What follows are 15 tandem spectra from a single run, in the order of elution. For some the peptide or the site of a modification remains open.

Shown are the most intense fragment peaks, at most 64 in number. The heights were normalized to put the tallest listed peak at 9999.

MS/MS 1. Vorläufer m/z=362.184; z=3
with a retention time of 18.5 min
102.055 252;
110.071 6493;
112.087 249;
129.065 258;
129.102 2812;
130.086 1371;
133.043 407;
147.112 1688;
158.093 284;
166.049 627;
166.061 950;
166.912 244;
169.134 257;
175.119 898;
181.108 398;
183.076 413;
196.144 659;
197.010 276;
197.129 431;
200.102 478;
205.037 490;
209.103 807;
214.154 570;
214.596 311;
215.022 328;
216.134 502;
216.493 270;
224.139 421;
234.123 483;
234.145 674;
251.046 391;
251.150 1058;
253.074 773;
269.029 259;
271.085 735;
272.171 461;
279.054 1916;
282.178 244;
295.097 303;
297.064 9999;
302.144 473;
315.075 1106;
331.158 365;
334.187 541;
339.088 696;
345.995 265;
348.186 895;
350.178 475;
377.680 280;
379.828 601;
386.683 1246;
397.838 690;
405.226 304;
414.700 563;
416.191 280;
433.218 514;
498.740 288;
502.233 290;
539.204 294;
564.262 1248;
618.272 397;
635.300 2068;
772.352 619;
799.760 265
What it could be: {"AQIHASENSK": "firm, 99%"}
Elemental formula: C44H73N15O17 | Explained intensity: 41% | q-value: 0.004
Ions assigned: 102.055: immonium E, 110.071: immonium H, 129.102: y1-H2O, 130.086: y1-NH3, 147.112: y1, 183.076: b2-NH3, 200.102: b2, 216.134: y2-H2O, 234.145: y2, 331.158: y3-NH3, 348.186: y3, 377.680: y7-H2O 2+, 386.683: y7 2+, 433.218: b4-NH3, 498.740: y9-NH3 2+, 564.262: y5, 618.272: y6-NH3, 635.300: y6, 772.352: y7

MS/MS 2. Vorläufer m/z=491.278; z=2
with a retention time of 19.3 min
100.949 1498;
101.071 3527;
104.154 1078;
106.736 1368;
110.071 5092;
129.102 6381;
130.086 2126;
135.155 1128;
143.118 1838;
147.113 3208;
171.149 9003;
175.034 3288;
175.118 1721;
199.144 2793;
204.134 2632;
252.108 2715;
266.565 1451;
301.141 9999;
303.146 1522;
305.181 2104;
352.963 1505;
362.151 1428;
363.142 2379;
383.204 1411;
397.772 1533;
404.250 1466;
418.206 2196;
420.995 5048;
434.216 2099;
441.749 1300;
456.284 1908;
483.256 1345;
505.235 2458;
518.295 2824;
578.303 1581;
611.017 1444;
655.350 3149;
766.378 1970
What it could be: {"VVQHNVTGK": "firm, 99%"}
Elemental formula: C42H72N14O13 | Explained intensity: 52% | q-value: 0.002
Ions assigned: 101.071: immonium Q, 110.071: immonium H, 129.102: y1-H2O, 130.086: y1-NH3, 147.113: y1, 171.149: a2, 199.144: b2, 204.134: y2, 252.108: internal-HN, 305.181: y3, 383.204: y7-H2O 2+, 404.250: y4, 441.749: y8 2+, 518.295: y5, 578.303: b5, 655.350: y6, 766.378: y7-NH3

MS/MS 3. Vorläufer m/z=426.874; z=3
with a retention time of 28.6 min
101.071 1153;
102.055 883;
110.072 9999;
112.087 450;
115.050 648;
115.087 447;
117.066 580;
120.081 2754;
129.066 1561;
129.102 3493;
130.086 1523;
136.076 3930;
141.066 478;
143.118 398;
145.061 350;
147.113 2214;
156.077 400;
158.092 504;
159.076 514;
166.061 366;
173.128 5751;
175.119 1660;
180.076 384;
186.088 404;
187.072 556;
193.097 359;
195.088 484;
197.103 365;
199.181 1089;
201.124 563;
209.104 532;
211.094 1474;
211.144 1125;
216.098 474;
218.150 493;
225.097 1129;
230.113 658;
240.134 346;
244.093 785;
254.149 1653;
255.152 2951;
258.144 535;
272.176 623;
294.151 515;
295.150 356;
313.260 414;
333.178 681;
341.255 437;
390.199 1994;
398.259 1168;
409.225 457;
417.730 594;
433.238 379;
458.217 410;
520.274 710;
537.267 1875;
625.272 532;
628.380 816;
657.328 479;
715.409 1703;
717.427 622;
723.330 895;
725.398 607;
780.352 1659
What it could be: {"SLYGNSHSAGSAK": "good, 95%"}
Elemental formula: C53H83N17O20 | Explained intensity: 41% | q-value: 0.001
Ions assigned: 110.072: immonium H, 129.102: y1-H2O, 130.086: y1-NH3, 136.076: immonium Y, 147.113: y1, 173.128: a2, 201.124: b2, 216.098: internal-SAG, 218.150: y2, 433.238: y5, 458.217: y10 2+, 520.274: y6, 657.328: y7

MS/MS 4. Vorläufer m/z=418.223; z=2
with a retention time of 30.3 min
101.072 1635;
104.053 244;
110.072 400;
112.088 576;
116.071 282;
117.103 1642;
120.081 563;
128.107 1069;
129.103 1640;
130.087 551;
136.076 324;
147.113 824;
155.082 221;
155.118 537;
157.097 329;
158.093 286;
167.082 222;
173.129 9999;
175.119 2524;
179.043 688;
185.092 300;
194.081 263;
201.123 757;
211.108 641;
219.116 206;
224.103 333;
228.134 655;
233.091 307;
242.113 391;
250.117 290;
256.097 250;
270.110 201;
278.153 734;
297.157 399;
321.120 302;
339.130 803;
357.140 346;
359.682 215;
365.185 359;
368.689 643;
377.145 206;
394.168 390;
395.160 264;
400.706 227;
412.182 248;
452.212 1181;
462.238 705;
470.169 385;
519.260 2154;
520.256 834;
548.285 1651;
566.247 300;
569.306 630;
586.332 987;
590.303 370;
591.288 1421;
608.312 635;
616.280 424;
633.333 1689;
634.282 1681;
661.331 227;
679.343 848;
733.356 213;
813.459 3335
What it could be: {"INSFQAR": "tentative, 55%"}
Ions assigned: 101.072: immonium Q, 112.088: immonium R-NH3, 120.081: immonium F, 158.093: y1-NH3, 175.119: y1, 211.108: b2-NH3, 228.134: b2, 297.157: b3-H2O, 462.238: b4, 590.303: b5, 591.288: y5-NH3, 608.312: y5, 633.333: a6, 661.331: b6

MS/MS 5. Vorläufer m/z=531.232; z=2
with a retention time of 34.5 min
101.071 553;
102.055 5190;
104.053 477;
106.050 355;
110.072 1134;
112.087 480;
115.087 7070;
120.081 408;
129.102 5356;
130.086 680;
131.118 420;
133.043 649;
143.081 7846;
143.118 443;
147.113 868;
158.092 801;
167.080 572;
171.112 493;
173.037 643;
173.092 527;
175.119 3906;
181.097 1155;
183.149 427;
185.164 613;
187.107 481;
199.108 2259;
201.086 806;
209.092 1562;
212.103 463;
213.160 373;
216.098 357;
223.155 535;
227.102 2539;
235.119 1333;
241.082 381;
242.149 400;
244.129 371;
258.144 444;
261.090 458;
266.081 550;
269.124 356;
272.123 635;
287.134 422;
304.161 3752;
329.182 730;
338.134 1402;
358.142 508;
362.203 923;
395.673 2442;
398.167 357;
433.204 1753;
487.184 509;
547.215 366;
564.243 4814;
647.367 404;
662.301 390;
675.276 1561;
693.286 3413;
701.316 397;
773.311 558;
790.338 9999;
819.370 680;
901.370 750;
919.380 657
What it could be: {"AAEPEMEER": "firm, 99%"}
Elemental formula: C42H68N12O18S | Explained intensity: 72% | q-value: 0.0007
Ions assigned: 102.055: immonium E, 104.053: immonium M, 112.087: immonium R-NH3, 115.087: a2, 143.081: b2, 158.092: y1-NH3, 173.092: internal-AE-CO, 175.119: y1, 199.108: internal-EP-CO, 201.086: internal-AE, 209.092: internal-EP-H2O, 227.102: internal-EP, 244.129: a3, 261.090: internal-EM, 272.123: b3, 287.134: y2-NH3, 304.161: y2, 358.142: internal-PEM, 395.673: y6 2+, 433.204: y3, 487.184: internal-EPEM, 547.215: y4-NH3, 564.243: y4, 675.276: y5-H2O, 693.286: y5, 773.311: y6-NH3, 790.338: y6, 901.370: y7-H2O, 919.380: y7

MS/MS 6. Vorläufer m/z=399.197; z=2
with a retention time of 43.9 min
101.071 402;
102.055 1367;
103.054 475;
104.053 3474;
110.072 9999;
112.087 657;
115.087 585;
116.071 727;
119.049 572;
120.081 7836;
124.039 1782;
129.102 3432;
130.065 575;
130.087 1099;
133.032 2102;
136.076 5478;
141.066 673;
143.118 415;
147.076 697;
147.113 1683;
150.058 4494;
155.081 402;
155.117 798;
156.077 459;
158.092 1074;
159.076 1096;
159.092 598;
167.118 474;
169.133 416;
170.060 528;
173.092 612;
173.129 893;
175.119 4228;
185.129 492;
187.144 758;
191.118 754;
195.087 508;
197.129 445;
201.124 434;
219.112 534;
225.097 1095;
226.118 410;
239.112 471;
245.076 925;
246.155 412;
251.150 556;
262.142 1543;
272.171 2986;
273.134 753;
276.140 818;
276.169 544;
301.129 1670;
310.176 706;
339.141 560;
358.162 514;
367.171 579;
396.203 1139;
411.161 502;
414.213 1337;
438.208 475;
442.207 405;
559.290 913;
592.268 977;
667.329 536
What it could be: none found

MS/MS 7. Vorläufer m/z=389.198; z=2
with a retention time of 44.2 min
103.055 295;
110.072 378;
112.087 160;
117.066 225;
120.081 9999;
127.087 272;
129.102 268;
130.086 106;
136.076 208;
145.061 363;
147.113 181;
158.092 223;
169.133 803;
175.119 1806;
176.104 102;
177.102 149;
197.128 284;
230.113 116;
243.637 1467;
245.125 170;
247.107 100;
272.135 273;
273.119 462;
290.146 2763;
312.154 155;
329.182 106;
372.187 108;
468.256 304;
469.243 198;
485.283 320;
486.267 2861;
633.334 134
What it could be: {"SGFVPDR": "tentative, 50%", "SGFPVDR": "speculative, 35%"}
Two adjacent residues could be the other way round.
Ions assigned, taking the likeliest candidate: 112.087: immonium R-NH3, 117.066: a2, 120.081: immonium F, 145.061: b2, 158.092: y1-NH3, 169.133: internal-VP-CO, 175.119: y1, 197.128: internal-VP, 243.637: y4 2+, 272.135: y2-H2O, 273.119: y2-NH3, 290.146: y2, 312.154: internal-VPD, 468.256: y4-H2O, 469.243: y4-NH3, 486.267: y4, 633.334: y5

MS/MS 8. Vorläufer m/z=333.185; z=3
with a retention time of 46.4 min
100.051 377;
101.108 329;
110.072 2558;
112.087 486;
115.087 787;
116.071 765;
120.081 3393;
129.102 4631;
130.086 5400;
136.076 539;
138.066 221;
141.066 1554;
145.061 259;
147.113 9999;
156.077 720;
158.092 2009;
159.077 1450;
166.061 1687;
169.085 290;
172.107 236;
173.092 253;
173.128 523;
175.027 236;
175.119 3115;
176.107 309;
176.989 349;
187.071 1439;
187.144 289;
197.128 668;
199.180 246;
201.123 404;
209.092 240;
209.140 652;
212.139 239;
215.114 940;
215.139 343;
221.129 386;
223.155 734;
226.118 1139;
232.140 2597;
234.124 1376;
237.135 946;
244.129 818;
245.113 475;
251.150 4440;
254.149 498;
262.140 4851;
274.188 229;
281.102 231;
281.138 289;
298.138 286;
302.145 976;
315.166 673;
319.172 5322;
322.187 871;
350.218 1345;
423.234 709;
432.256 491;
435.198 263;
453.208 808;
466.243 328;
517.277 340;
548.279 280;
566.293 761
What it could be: {"IHVTDLSGR": "firm, 99%"}
Elemental formula: C42H72N14O14 | Explained intensity: 33% | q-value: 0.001
Ions assigned: 110.072: immonium H, 112.087: immonium R-NH3, 158.092: y1-NH3, 175.119: y1, 215.114: y2-NH3, 223.155: a2, 232.140: y2, 251.150: b2, 302.145: y3-NH3, 319.172: y3, 350.218: b3, 432.256: y4, 453.208: internal-HVTD, 548.279: b5-H2O, 566.293: b5

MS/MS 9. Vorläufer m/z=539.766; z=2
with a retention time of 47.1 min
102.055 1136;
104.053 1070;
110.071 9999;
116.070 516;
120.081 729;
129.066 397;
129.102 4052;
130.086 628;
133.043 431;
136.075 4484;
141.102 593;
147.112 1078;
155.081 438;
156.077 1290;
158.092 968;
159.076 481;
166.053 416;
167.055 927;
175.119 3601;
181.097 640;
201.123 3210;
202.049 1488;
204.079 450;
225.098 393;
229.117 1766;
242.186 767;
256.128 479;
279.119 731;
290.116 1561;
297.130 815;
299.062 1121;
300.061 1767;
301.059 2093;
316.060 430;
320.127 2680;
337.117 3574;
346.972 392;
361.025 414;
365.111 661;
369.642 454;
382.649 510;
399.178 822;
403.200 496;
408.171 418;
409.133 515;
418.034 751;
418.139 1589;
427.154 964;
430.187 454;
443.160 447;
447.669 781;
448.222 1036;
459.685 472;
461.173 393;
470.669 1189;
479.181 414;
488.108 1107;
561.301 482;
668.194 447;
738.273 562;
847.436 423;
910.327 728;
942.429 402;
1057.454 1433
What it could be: {"VETGMIKPGM[Oxidation]": "tentative, 60%"}
Ions assigned: 102.055: immonium E, 104.053: immonium M, 159.076: y2-CH4SO, 166.053: y1, 201.123: a2, 229.117: b2, 256.128: y3-CH4SO, 320.127: y3, 448.222: y4, 561.301: y5

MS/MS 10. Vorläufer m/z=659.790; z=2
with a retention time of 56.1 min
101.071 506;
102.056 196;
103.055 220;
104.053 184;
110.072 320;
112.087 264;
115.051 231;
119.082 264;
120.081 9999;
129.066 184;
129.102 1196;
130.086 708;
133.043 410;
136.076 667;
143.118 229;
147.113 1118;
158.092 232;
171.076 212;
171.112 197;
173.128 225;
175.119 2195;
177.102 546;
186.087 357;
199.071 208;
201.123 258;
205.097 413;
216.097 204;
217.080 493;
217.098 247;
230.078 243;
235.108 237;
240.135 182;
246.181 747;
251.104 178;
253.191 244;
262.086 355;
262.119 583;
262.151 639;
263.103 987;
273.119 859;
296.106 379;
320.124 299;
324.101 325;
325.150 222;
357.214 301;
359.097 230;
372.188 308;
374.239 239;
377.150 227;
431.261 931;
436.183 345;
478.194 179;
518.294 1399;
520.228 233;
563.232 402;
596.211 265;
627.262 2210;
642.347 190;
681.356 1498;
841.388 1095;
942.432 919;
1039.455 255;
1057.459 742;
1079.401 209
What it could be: {"GGFDTC[Carbamidomethyl]YSGQVK": "firm, 99%"}
Elemental formula: C56H83N15O20S | Explained intensity: 75% | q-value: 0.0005
Ions assigned: 101.071: immonium Q, 115.051: b2, 120.081: immonium F, 129.102: y1-H2O, 130.086: y1-NH3, 133.043: immonium C(cam), 136.076: immonium Y, 147.113: y1, 158.092: internal-GQ-CO, 177.102: internal-GF-CO, 186.087: internal-GQ, 199.071: internal-DT-H2O, 205.097: internal-GF, 217.080: internal-DT, 235.108: internal-FD-CO, 246.181: y2, 251.104: internal-YS, 262.086: internal-TC[Carbamidomethyl], 262.119: b3, 263.103: internal-FD, 273.119: internal-SGQ, 296.106: internal-C[Carbamidomethyl]Y-CO, 320.124: internal-GFD, 324.101: internal-C[Carbamidomethyl]Y, 357.214: y3-NH3, 372.188: internal-SGQV, 374.239: y3, 377.150: b4, 431.261: y4, 436.183: internal-YSGQ, 478.194: b5, 518.294: y5, 520.228: y9-H2O 2+, 681.356: y6, 841.388: y7, 942.432: y8, 1039.455: y9-H2O, 1057.459: y9

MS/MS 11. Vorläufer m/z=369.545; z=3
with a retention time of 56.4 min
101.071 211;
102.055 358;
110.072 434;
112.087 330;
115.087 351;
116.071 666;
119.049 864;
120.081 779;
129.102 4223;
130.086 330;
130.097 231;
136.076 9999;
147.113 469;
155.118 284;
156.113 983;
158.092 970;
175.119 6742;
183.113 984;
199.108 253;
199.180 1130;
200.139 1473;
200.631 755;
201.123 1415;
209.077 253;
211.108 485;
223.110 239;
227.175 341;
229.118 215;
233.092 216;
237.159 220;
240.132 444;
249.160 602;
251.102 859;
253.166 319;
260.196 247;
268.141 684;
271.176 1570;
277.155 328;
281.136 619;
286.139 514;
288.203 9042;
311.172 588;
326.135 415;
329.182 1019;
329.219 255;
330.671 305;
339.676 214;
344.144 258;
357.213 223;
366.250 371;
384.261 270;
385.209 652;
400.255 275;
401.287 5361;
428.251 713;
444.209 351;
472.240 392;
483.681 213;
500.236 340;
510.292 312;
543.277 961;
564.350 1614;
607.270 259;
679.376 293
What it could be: {"AKEVDYLLR": "tentative, 50%", "AKEVDYLIR": "tentative, 50%"}
The sequence fits with Ile and with Leu.
Ions assigned, taking the likeliest candidate: 102.055: immonium E, 112.087: immonium R-NH3, 136.076: immonium Y, 158.092: y1-NH3, 175.119: y1, 183.113: b2-NH3, 199.180: internal-LL-CO, 200.139: b2, 201.123: internal-EV-CO, 211.108: internal-EV-H2O, 227.175: internal-LL, 229.118: internal-EV, 249.160: internal-YL-CO, 271.176: y2-NH3, 277.155: internal-YL, 288.203: y2, 311.172: b3-H2O, 326.135: internal-EVD-H2O, 329.182: b3, 344.144: internal-EVD, 357.213: internal-KEV, 384.261: y3-NH3, 400.255: a4, 401.287: y3, 428.251: b4, 472.240: internal-KEVD, 543.277: b5, 564.350: y4, 679.376: y5

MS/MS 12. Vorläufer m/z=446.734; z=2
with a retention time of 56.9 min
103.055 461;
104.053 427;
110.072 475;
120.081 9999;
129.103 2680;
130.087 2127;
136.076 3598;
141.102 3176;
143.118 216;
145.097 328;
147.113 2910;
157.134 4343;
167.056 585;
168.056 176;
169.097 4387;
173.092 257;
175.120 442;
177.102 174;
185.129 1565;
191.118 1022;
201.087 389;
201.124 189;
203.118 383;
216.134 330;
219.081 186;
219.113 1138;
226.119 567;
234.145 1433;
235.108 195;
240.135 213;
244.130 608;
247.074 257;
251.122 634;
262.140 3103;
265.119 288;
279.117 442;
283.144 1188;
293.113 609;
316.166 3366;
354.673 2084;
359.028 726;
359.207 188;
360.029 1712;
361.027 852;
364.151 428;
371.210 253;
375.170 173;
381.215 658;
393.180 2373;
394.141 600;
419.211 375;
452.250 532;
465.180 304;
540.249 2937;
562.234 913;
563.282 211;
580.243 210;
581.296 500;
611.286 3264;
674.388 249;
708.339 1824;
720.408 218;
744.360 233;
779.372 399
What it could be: {"IAPAFMDK": "firm, 99%"}
Elemental formula: C41H65N9O11S | Explained intensity: 75% | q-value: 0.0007
Ions assigned: 104.053: immonium M, 120.081: immonium F, 129.103: y1-H2O, 130.087: y1-NH3, 141.102: internal-AP-CO, 147.113: y1, 157.134: a2, 169.097: internal-AP, 185.129: b2, 191.118: internal-AF-CO, 219.081: internal-MD-CO, 219.113: internal-AF, 240.135: internal-APA, 244.130: y2-H2O, 247.074: internal-MD, 251.122: internal-FM-CO, 262.140: y2, 279.117: internal-FM, 316.166: internal-PAF, 354.673: y6 2+, 375.170: y3-H2O, 393.180: y3, 394.141: internal-FMD, 465.180: internal-AFMD, 540.249: y4, 562.234: internal-PAFMD, 611.286: y5, 708.339: y6, 779.372: y7

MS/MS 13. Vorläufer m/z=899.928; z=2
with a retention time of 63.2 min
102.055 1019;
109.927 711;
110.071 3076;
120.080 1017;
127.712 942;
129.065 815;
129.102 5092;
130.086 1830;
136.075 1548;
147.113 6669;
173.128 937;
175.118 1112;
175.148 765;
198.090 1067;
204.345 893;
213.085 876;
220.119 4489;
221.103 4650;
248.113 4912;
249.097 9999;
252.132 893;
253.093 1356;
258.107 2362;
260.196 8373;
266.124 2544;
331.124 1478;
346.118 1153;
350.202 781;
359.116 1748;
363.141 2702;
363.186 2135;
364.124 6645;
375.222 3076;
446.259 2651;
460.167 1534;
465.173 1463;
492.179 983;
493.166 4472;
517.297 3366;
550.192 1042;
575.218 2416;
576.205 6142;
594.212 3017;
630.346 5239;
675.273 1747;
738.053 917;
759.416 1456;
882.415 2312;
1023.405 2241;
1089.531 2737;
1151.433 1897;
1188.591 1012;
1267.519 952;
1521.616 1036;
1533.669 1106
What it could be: {"QHDETVTNDEIAADLK": "firm, 99%"}
Elemental formula: C74H119N21O31 | Explained intensity: 62% | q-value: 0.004
Ions assigned: 102.055: immonium E, 110.071: immonium H, 129.102: y1-H2O, 130.086: y1-NH3, 147.113: y1, 248.113: b2-H2O, 249.097: b2-NH3, 253.093: internal-HD, 258.107: internal-AAD, 260.196: y2, 266.124: b2, 331.124: internal-TND, 359.116: internal-NDE, 363.141: b3-H2O, 364.124: b3-NH3, 375.222: y3, 446.259: y4, 460.167: internal-TNDE, 492.179: b4-H2O, 493.166: b4-NH3, 517.297: y5, 594.212: b5-NH3, 759.416: y7, 1023.405: b9-NH3, 1089.531: y10

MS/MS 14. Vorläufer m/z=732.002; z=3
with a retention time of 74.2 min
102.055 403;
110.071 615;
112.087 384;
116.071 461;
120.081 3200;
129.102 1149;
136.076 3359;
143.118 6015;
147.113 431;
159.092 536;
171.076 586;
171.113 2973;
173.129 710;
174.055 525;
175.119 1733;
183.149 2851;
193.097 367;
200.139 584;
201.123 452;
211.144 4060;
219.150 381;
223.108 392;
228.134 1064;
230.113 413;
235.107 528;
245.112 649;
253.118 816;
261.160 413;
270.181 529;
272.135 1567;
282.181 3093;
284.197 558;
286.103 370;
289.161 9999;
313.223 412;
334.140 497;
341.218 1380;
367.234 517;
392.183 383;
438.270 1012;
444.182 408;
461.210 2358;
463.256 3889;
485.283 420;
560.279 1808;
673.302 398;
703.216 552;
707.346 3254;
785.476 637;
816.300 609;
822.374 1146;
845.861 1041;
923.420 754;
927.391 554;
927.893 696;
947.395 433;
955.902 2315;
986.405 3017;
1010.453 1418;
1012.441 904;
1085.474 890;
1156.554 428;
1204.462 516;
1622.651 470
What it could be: {"GILGYTEDDVVSTDFVGDNR with a sodium ion in place of a proton (+21.982 Da) (unlocalised)": "good, 90%"}
Ions assigned: 102.055: immonium E, 112.087: immonium R-NH3, 120.081: immonium F, 136.076: immonium Y, 143.118: a2, 171.113: b2, 175.119: y1, 272.135: y2-NH3, 284.197: b3, 289.161: y2, 313.223: a4, 341.218: b4, 444.182: y4-NH3, 461.210: y4, 560.279: y5, 673.302: y12 2+, 707.346: y6, 822.374: y7, 845.861: y15 2+, 923.420: y8, 927.391: y16 2+, 927.893: y16 2+ iso1, 947.395: y17-NH3 2+, 955.902: y17 2+, 986.405: b9, 1010.453: y9, 1012.441: y18 2+, 1085.474: b10

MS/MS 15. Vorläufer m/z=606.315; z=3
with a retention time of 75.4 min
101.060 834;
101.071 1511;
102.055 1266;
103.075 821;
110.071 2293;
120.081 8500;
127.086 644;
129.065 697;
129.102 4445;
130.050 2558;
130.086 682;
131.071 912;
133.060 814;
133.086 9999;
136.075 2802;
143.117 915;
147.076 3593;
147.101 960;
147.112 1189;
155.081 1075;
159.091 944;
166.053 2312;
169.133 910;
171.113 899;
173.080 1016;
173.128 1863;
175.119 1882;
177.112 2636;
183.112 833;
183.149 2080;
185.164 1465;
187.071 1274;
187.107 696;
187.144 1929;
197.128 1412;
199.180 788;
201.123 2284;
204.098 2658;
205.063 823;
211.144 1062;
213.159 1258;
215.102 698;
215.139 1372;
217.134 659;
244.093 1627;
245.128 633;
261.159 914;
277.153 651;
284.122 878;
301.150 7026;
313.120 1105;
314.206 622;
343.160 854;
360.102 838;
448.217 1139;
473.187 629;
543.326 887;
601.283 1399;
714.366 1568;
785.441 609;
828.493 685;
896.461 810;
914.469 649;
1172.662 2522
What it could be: {"IKDEDIVTLVDQFPGQ": "good, 90%"}
Elemental formula: C81H129N19O28 | Explained intensity: 35% | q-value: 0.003
Ions assigned: 101.071: immonium Q, 102.055: immonium E, 120.081: immonium F, 129.065: y1-H2O, 130.050: y1-NH3, 147.076: y1, 187.071: y2-NH3, 204.098: y2, 284.122: y3-NH3, 301.150: y3, 314.206: internal-IVT, 343.160: internal-VDQ, 360.102: internal-DED, 448.217: y4, 473.187: internal-DEDI, 601.283: b5, 714.366: b6

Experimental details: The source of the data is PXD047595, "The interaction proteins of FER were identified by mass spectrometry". The biological source of the sample is Arabidopsis thaliana. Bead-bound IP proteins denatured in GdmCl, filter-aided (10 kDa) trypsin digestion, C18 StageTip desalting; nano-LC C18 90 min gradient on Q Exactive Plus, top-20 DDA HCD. Conditions of this sample: genotype: FER-GFP transgenic; treatment: FER-GFP pull-down. Protease used: trypsin. Which instrument and fragmentation? Q Exactive Plus and HCD.